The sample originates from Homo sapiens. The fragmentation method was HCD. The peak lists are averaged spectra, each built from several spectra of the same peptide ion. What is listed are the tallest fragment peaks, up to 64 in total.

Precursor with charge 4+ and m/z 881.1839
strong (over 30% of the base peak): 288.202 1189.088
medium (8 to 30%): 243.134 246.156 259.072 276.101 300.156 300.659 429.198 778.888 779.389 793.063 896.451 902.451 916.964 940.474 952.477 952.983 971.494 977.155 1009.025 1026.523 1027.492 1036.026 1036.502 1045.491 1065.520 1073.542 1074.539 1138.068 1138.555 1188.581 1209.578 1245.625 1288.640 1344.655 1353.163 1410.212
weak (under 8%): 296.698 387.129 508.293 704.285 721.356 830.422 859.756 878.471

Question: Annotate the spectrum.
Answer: 243.134 internal LE | 276.101 internal M[+15.9949]Q | 288.202 y2 | 300.156 b3 | 429.198 b4 | 508.293 internal KKNH | 704.285 b6 | 778.888 y12^2 | 779.389 b20^3 | 830.422 y20^3 | 902.451 y22^3 | 916.964 y14^2 | 952.477 y15^2 | 952.983 y15^2 13C | 1009.025 y16^2 | 1073.542 y17^2 | 1138.068 y18^2 | 1138.555 y18^2 13C | 1188.581 y19^2 | 1189.088 y19^2 13C | 1288.640 y21^2 | 1344.655 y22-NH3^2 | 1353.163 y22^2

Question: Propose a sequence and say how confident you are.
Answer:
  ADLEM[+15.9949]QIESLTEELAYLKKNHEEEMKDLR - 99%

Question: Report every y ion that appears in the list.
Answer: y2, y12, y14, y15, y16, y17, y18, y19, y20, y21 and y22.